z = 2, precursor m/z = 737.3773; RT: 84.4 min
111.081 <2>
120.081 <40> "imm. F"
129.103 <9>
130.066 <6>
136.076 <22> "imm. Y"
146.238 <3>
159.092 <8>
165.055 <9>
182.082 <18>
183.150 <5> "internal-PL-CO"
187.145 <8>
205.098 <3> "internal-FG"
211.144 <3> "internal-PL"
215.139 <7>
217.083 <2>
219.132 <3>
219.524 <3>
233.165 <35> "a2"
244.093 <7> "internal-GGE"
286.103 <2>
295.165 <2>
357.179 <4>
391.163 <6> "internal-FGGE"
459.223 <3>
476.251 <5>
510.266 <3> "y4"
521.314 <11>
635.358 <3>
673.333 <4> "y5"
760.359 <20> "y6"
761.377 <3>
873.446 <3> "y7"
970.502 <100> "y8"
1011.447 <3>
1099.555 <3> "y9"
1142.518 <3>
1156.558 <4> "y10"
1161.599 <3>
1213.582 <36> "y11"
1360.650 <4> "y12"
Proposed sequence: LFGGEPLSYTRFS (confident)
PTMs: none; Elemental formula: C69H100N16O20; Calculated monoisotopic mass: 1472.7300 Da; Error: +6.8 ppm; Intensity explained: 71%; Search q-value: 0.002; Protein match: Transferrin receptor protein 1 (TFRC, P02786); Residues: 12-24; Species: Homo sapiens; Measured neutral mass: 1472.740 Da; Order not fixed by the main ion series: T10-S13

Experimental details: Sample: Homo sapiens. Recorded for this sample: extract: MHC class I immunoprecipitated peptides. Was there a digestion step? No, the peptides were measured without protease treatment. Instrument of acquisition: orbitrap.